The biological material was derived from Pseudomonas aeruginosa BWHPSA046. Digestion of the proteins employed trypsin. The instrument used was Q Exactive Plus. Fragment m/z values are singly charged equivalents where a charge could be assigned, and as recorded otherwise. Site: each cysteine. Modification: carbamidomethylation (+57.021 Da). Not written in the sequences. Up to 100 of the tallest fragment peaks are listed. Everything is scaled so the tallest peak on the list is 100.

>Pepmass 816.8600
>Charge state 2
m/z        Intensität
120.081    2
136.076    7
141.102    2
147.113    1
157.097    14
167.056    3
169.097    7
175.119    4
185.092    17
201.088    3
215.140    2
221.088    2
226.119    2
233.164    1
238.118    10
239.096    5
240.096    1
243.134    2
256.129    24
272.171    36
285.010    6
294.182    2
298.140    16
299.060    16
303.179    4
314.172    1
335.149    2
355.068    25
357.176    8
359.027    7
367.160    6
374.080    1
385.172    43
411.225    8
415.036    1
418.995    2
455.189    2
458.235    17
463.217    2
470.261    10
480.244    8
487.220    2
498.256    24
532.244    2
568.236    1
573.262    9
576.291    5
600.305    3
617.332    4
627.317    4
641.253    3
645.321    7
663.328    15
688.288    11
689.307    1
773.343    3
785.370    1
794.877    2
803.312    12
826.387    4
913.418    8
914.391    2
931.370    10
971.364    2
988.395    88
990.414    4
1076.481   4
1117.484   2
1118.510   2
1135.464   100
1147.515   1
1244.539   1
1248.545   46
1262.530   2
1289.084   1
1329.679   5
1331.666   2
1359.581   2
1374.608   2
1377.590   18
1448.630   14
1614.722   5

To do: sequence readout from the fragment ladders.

The neutral mass calculated from the precursor m/z 816.8600 and charge 2+ is 1631.705 Da.

The y ions, taken from the C-terminus, build up from water plus a proton (19.018):
y1 175.119: +156.101 = R
y2 272.171: +97.052 = P
y(n) 458.235: +186.064 = perhaps W, or A + D, or E + G (order unknown)
y(n) 573.262: +115.027 = D
y(n) 688.288: +115.026 = D
y(n) 803.312: +115.024 = D
y(n) 931.370: +128.058 = Q
y(n) 988.395: +57.025 = G
y(n) 1135.464: +147.069 = F
y(n) 1248.545: +113.081 = L/I
y(n) 1377.590: +129.045 = E
y(n) 1448.630: +71.040 = A
Gap between the last y ion and the whole peptide (MH+): 184.08 = perhaps P + S (order unknown)

Take a proton (1.007) as the start and read the b series from the N-terminus:
b2 185.092: +184.085 = perhaps P + S (order unknown)
b3 256.129: +71.037 = A
b4 385.172: +129.043 = E
b5 498.256: +113.084 = L/I
b6 645.321: +147.065 = F

What the steps support is [184.085]AELFGQDDD[186.064]PR; they leave the rest open. L = Leu or Ile.

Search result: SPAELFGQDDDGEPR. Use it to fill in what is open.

184.085 = SP (calculated 184.085)
186.064 = GE (calculated 186.064)
The peptide's calculated mass is 1631.706 Da.

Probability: 99%
Peaks accounted for: y1 175.119, y2 272.171, y4 458.235, y5 573.262, y6 688.288, y7 803.312, y8 931.370, y9 988.395, y10 1135.464, y10++ 568.236, y11 1248.545, y12 1377.590, y13 1448.630, y14++ 773.343, b2 185.092, b3 256.129, b4 385.172, b5 498.256, b6 645.321, y9-NH3 971.364, y12-H2O 1359.581, b3-H2O 238.118, b4-H2O 367.160, b5-H2O 480.244, b6-H2O 627.317, a2 157.097, a4 357.176, a5 470.261, a6 617.332, internal PA-CO 141.102, internal PA 169.097, internal AE 201.088, internal EL-CO 215.140, internal EL 243.134, internal PAE 298.140, internal AEL 314.172, internal PAEL 411.225, Imm-F 120.081